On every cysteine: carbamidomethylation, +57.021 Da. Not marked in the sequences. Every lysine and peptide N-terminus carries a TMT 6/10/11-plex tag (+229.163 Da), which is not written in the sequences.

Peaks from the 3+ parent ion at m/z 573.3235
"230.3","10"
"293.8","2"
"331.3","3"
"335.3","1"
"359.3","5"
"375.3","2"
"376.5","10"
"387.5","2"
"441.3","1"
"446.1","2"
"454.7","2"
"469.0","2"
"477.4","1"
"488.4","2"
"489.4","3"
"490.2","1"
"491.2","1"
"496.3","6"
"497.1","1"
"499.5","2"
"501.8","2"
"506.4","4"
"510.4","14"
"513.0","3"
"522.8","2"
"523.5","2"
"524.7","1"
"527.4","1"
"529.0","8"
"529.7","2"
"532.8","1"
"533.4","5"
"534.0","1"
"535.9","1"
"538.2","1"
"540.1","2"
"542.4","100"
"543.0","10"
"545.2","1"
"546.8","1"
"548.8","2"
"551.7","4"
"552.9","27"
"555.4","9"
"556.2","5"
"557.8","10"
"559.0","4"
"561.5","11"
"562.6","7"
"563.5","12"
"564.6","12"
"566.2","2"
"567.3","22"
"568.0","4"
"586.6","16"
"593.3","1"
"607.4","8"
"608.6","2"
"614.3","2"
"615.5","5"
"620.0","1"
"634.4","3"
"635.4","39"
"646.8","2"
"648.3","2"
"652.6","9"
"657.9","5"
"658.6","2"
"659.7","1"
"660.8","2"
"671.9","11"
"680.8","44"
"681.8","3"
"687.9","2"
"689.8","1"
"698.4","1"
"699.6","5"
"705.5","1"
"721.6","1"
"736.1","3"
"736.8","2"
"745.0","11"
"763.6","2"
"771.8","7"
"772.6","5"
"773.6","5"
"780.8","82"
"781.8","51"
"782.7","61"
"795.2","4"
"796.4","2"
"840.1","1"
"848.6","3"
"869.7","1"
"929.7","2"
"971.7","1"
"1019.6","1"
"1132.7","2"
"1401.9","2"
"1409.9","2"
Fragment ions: no ion series assigned
Sequence: unidentified
Neutral mass: 1716.949 Da

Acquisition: Sample species: Mus musculus. Sample conditions: strain: Diversity Outbred; material: heart; mixed in run: 10 mice of ages 6, 12 and 18 months, both sexes. Proteins were subjected to digestion with trypsin. Acquisition: CID on Orbitrap Fusion. Expect fragment mass errors of up to 0.5 m/z.